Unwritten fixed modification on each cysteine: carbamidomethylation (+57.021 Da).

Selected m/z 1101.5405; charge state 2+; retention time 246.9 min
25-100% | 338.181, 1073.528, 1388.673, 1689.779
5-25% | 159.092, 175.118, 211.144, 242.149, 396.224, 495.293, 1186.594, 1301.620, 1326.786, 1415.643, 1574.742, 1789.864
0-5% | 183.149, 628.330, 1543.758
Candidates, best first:
1. AGLATVDWSDIPLAMEDIER 0.90
Modified residues: none
Formula: C96H152N24O33S
Calculated monoisotopic mass: 2201.0674 Da
Error: -0.4 ppm
Bond coverage: 8 of 19
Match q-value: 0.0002
Protein: TonB-dependent receptor (PP_4171, Q88FC7)
Protein positions: 117-136
Taxon: Pseudomonas putida
What each peak is: 175.118 y1; 1073.528 y9; 1186.594 y10; 1301.620 y11; 1388.673 y12; 1574.742 y13; 1689.779 y14; 242.149 b3; 628.330 b7; 396.224 b5-H2O; 495.293 b6-H2O; 183.149 internal IP-CO; 211.144 internal IP; 159.092 W immonium

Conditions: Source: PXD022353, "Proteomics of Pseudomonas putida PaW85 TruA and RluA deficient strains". Sampled organism(s): Pseudomonas putida KT2440. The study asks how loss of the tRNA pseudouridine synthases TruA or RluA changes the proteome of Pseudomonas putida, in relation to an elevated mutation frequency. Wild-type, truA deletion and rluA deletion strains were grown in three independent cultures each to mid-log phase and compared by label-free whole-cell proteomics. The enzyme used for digestion was trypsin. The instrument used was LTQ Orbitrap XL.